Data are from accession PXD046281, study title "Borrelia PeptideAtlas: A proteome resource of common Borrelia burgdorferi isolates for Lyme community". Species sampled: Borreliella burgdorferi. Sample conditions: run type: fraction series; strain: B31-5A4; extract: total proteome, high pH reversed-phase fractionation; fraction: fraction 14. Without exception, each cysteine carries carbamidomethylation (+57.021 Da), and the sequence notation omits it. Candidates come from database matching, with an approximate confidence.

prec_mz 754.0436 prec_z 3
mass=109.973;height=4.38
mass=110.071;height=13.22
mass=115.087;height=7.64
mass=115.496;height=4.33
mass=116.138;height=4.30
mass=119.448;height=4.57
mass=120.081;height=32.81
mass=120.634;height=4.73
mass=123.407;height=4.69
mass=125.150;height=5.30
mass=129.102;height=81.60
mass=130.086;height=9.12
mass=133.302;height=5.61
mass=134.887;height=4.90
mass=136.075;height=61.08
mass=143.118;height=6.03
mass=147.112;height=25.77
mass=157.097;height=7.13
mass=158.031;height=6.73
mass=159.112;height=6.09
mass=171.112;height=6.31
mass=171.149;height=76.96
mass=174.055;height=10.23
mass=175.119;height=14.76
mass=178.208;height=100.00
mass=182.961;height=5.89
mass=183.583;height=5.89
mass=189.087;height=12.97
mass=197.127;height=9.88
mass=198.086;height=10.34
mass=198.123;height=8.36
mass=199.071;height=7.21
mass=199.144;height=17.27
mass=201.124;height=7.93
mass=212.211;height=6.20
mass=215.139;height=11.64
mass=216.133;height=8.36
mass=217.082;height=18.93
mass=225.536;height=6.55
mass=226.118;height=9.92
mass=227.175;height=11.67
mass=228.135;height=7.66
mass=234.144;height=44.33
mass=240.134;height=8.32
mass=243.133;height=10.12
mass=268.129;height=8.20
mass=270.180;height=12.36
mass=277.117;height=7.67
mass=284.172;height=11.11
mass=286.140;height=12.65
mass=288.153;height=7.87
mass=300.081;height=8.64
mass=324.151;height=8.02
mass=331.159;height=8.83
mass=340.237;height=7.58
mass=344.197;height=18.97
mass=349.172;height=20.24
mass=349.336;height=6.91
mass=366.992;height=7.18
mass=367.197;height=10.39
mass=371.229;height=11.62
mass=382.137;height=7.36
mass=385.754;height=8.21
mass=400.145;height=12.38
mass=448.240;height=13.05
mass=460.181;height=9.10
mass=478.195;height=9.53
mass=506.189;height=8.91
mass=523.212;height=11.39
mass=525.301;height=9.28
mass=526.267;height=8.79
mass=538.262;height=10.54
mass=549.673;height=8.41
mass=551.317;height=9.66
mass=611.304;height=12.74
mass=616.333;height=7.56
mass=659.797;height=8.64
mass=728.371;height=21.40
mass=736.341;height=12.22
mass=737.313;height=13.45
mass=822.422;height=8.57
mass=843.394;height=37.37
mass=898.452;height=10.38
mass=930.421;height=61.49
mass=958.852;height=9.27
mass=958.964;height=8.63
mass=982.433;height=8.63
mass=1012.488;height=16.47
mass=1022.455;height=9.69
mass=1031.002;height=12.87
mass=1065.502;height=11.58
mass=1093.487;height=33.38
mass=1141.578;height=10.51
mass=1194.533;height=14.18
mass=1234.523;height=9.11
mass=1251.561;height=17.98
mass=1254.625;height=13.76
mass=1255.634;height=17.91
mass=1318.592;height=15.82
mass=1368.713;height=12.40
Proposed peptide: VVSESNFEINKNSSLYVDSK picked at isotope +1
Posterior probability: 90%
Also possible: n/a
Explained intensity: 35% | Residues whose order the peaks leave open: S3-N6, F7-I9, N10-K11, S13-L15
Assigned peaks:
147.112: y1
234.144: y2
349.172: y3
448.240: y4
611.304: y5
898.452: y8
1012.488: y9
1254.625: y11
822.422: y14(2+)
1031.002: y18(2+)
199.144: b2
129.102: y1-H2O
130.086: y1-NH3
216.133: y2-H2O
331.159: y3-H2O
171.149: a2
288.153: int. SSL
478.195: int. ESNF
120.081: imm(F)
136.075: imm(Y)
1255.634: y11+i